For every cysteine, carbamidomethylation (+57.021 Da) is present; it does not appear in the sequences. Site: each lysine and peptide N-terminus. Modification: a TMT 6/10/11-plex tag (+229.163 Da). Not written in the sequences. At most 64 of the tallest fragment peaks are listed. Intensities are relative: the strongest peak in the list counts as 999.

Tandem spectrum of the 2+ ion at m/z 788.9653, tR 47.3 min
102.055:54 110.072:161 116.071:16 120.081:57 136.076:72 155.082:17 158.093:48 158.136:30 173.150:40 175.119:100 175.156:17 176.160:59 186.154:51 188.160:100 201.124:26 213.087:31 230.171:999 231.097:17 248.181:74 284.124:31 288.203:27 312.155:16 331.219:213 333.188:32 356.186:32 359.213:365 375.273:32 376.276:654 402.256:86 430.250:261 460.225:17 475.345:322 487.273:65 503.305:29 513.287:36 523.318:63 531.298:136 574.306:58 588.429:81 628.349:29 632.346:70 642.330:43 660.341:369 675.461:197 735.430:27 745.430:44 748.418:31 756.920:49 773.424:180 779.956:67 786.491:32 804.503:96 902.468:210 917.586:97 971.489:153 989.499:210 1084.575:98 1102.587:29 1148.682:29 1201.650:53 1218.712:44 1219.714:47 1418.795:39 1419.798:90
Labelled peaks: {"y1 +K": 376.276, "y2 +V": 475.345, "y3 +I": 588.429, "y4 +S": 675.461, "y5 +Q[Deamidated]": 804.503, "y6 +L": 917.586, "y9 +ATE": 1218.712, "b1 +E": 359.213, "b2 +A": 430.250, "b3 +T": 531.298, "b4 +E": 660.341, "b5 +L": 773.424, "b6 +Q[Deamidated]": 902.468, "b7 +S": 989.499, "b8 +I": 1102.587, "b9 +V": 1201.650, "y5-H2O": 786.491, "b3-H2O": 513.287, "b4-H2O": 642.330, "b7-H2O": 971.489, "b8-H2O": 1084.575, "a1": 331.219, "a2": 402.256, "a3": 503.305, "a4": 632.346, "a5": 745.430, "p-H2O²⁺": 779.956, "int(SI)": 201.124, "int(TE-H2O)": 213.087, "int(TE)": 231.097, "E immonium": 102.055, "tag ion": 230.171, "y9+i": 1219.714}
Call: EATELQ[Deamidated]SIVK
Match confidence: 99%
Other possibilities: -
Elemental formula: C64[13C]8H123N13[15N]2O23; Theoretical neutral mass: 1575.9125 Da; Precursor mass error: +2.2 ppm; Matched intensity: 78%; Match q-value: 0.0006; Measured neutral mass: 1575.916 Da

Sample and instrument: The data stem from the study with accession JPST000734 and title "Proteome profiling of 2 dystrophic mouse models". The origin of the sample is Mus musculus. Conditions of this sample: strain: C57BL/6 background; material: tibialis anterior muscle; health: mixed: healthy and Duchenne muscular dystrophy models; multiplexed genotypes: wild type, mdx, mdx52 (3 mice each); fraction: IEF fraction 32. The proteins underwent trypsin digestion. Mass spectrometer Q Exactive, fragmentation HCD.